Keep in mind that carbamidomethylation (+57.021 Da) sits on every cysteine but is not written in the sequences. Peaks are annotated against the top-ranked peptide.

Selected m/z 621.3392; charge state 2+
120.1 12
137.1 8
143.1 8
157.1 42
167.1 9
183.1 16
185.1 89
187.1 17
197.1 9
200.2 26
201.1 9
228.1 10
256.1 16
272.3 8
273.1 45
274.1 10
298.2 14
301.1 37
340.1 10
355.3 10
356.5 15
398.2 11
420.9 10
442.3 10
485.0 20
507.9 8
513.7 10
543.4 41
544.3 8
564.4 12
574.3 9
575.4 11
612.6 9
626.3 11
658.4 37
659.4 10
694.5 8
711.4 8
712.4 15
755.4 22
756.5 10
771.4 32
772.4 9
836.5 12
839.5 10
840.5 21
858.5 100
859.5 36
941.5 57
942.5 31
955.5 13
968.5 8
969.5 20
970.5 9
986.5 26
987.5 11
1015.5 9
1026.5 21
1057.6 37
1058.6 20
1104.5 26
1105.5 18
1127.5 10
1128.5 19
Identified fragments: 298.2 = y2; 355.3 = y3; 442.3 = y4; 543.4 = y5; 658.4 = y6; 771.4 = y7; 858.5 = y8; 986.5 = y9; 1057.6 = y10; 1128.5 = y11; 256.1 = b3; 840.5 = y8-H2O; 968.5 = y9-H2O; 969.5 = y9-NH3; 157.1 = a2; 228.1 = a3; 167.1 = b2-H2O or y1-H2O; 185.1 = y1 or b2; 612.6 = parent-H2O^2; 544.3 = y5 isotope; 659.4 = y6 isotope; 772.4 = y7 isotope; 859.5 = y8 isotope; 970.5 = y9-NH3 isotope; 987.5 = y9 isotope; 1058.6 = y10 isotope
Sequences that fit:
* LAAQSLDTSGLR[Label:13C(6)15N(4)], probability 99%
Mods: a heavy SILAC label on R12
Intensity explained: 52%
Backbone bonds with an ion: 10 of 11
From protein: Major centromere autoantigen B (CENPB, P07199)
Taxon: Homo sapiens
Stretches of unproven order: L11-R12

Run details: In terms of species, the sample is from Homo sapiens. The data come from Orbitrap Fusion. Expect fragment mass errors of up to 0.5 m/z.